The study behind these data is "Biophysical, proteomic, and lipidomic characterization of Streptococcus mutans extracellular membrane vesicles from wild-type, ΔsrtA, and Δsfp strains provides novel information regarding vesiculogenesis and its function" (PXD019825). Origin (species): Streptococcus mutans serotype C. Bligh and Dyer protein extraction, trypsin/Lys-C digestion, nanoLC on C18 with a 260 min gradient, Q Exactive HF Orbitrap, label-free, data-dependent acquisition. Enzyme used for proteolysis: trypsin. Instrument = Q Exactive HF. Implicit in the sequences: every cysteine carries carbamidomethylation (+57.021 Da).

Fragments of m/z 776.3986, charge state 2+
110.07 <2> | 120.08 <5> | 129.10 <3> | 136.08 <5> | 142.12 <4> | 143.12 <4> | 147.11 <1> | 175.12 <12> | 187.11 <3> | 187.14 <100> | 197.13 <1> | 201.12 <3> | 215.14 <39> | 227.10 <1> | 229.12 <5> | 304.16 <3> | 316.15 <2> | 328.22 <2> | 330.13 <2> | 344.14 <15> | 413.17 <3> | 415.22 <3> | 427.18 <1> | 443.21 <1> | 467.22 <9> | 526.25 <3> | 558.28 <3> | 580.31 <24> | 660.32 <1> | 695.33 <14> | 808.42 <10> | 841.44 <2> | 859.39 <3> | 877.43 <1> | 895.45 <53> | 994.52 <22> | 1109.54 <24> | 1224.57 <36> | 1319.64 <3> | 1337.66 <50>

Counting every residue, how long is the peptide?
Number of residues: 13.

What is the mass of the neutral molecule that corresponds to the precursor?
Mass (neutral) 1550.783 Da, computed as (m/z − 1.00728) × 2.

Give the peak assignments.
| m/z | ion |
|---|---|
| 175.12 | y1 |
| 304.16 | y2 |
| 467.22 | y3 |
| 580.31 | y4 |
| 695.33 | y5 |
| 808.42 | y6 |
| 895.45 | y7 |
| 994.52 | y8 |
| 1109.54 | y9 |
| 1224.57 | y10 |
| 1337.66 | y11 |
| 215.14 | b2 |
| 328.22 | b3 |
| 558.28 | b5 |
| 1319.64 | y11-H2O |
| 660.32 | y11-H2O++ |
| 197.13 | b2-H2O |
| 187.14 | a2 |
| 187.11 | VS internal |
| 201.12 | SL internal |
| 229.12 | LD internal |
| 316.15 | SLD internal |
| 330.13 | DDV internal |
| 344.14 | LDD internal |
| 415.22 | DVSL internal |
| 443.21 | LDDV internal |
| 136.08 | Y immonium |

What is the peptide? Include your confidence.
TILDDVSLDIYER [near certain, 99%]

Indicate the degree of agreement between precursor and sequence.
We calculate m/z 776.3987, so the error is -0.1 ppm.

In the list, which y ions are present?
y1, y2, y3, y4, y5, y6, y7, y8, y9, y10 and y11.